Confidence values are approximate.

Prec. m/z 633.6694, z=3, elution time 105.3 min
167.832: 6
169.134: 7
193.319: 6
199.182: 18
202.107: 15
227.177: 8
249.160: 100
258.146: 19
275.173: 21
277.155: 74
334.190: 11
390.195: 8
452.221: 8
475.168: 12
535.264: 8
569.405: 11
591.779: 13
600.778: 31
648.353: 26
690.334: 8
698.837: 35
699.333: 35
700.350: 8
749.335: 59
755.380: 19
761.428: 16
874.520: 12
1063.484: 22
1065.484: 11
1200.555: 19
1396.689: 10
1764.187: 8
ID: YLILPVHSNIPMMDQK [near certain, 99%]
Elemental formula: C86H139N21O23S2 | Matched intensity: 80% | Cleavages seen: 8 of 15 | Protein match: ATP-dependent RNA helicase DHX30 (DHX30, Q7L2E3) | Residues: 699-714 | Organism: Homo sapiens | Precursor neutral mass: 1897.986 Da | Order not shown by the fragments: Y1-L2, P5-V6, S8-I10, P11-M13, Q15-K16
Assignments: 275.17 -> y2 | 390.20 -> y3 | 749.34 -> y6 | 1063.48 -> y9 | 1200.56 -> y10 | 600.78 -> y10^2 | 1396.69 -> y12 | 698.84 -> y12^2 | 755.38 -> y13^2 | 277.16 -> b2 | 258.15 -> y2-NH3 | 591.78 -> y10-H2O^2 | 690.33 -> y12-NH3^2 | 249.16 -> a2 | 199.18 -> int. LI-CO | 227.18 -> int. LI | 334.19 -> int. PVH | 475.17 -> int. PMMD | 535.26 -> int. PVHSN | 699.33 -> y12^2 iso1

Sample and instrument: Source species: Homo sapiens. Proteins were subjected to digestion with trypsin. Fragment spectra were generated by HCD and measured on Orbitrap Exploris 480.